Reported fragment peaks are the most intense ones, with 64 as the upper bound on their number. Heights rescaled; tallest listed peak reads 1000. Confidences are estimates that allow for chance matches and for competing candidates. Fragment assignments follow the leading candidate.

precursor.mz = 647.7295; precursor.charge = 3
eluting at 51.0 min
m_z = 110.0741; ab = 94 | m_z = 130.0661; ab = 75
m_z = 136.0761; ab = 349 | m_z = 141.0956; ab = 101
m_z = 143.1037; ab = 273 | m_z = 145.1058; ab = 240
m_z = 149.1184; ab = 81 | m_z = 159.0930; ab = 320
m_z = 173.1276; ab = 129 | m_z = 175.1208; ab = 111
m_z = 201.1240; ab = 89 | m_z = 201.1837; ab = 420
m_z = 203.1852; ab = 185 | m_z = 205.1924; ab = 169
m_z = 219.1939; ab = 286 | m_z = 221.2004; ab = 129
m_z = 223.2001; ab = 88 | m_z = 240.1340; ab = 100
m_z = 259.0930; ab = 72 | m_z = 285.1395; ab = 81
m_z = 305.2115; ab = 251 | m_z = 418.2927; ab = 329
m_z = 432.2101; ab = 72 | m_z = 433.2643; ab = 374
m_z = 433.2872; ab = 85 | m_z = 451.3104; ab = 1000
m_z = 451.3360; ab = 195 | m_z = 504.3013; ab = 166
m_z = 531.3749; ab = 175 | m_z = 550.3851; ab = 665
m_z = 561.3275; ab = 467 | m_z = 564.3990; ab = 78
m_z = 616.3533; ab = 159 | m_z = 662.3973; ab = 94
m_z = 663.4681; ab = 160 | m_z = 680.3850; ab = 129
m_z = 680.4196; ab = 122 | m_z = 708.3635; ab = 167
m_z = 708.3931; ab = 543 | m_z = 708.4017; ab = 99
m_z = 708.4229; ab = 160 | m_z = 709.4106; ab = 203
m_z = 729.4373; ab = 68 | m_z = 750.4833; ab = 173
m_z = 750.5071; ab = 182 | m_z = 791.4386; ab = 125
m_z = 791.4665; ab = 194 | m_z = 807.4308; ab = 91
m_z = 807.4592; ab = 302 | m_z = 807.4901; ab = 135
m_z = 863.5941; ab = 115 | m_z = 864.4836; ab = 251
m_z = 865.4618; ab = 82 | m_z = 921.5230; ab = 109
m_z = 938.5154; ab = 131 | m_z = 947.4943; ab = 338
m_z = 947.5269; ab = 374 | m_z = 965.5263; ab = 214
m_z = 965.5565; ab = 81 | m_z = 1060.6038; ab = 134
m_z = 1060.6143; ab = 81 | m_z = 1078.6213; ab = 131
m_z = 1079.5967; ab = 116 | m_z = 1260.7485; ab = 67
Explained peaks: 305.21 = whole tag, 433.26 = b_1, 451.31 = y_1, 504.30 = b_2, 550.39 = y_2, 561.33 = b_3, 663.47 = y_3, 708.40 = b_4, 750.51 = y_4, 807.46 = b_5, 863.59 = y_5, 864.48 = b_6, 947.53 = b_7-18, 965.53 = b_7, 1060.61 = b_8-18, 1078.62 = b_8, 1260.75 = b_10-18
Top candidate: [iTRAQ8plex]-QAGFVGTLISIVK[iTRAQ8plex] [high]
Calculated mass: 1940.1920 Da
Precursor error: -13.0 ppm
Intensity explained: 39%
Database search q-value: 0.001
Source protein: Solute carrier family 25 member 15 (SLC25A15, A0ABI7YN85)
Residues: 246-258
Taxon: Felis catus
Residues the ladder does not order: none

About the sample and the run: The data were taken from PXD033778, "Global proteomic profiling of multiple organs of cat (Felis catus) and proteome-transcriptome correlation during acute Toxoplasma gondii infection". Material from Felis catus was analysed. Recorded for this sample: time: 7 days post-infection. Digestion protease: trypsin. MS instrument: TripleTOF 5600.